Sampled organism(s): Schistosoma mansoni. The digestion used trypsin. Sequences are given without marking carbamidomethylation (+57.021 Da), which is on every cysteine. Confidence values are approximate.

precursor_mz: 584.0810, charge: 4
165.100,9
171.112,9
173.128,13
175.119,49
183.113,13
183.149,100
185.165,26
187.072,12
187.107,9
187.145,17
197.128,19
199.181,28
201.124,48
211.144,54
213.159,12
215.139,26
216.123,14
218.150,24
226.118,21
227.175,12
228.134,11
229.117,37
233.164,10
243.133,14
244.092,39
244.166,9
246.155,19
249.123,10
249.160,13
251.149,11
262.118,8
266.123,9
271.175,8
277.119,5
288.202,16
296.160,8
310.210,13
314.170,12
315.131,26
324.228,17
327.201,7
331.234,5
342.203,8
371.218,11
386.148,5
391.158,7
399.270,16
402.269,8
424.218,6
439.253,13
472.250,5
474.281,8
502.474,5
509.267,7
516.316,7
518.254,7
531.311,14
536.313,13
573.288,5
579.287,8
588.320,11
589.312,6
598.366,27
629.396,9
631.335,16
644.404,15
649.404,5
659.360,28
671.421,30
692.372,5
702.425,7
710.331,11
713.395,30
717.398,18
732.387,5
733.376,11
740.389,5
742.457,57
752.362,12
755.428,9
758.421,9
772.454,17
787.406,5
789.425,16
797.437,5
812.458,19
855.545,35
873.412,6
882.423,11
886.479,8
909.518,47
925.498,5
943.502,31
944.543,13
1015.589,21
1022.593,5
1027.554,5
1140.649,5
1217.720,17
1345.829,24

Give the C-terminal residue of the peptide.
Lysine (K)

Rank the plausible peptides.
PIVEFCNKPLLLHQIEALAK
How sure: 99%

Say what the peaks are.
183.149: a2+, 201.124: y2-NH3+, 211.144: b2+, 218.150: y2+, 296.160: int(IEA-H2O), 310.210: b3+, 314.170: int(IEA), 324.228: int(PLL), 331.234: y3+, 342.203: int(IVE), 402.269: y4+, 439.253: b4+, 531.311: y5+, 644.404: y6+, 702.425: int(PLLLHQ), 755.428: y7-NH3+, 772.454: y7+, 909.518: y8+, 1022.593: y9+, 1345.829: y12+

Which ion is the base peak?
m/z 183.149 is a2+: the first 2 residues (PI), charge 1+, minus CO.

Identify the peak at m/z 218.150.
The ion observed at m/z 218.150 is y2+. It represents the last 2 residues (AK), charge 1+.

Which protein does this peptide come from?
mannose-1-phosphate guanylyltransferase (A0A3Q0KDS2), residues 24 to 43.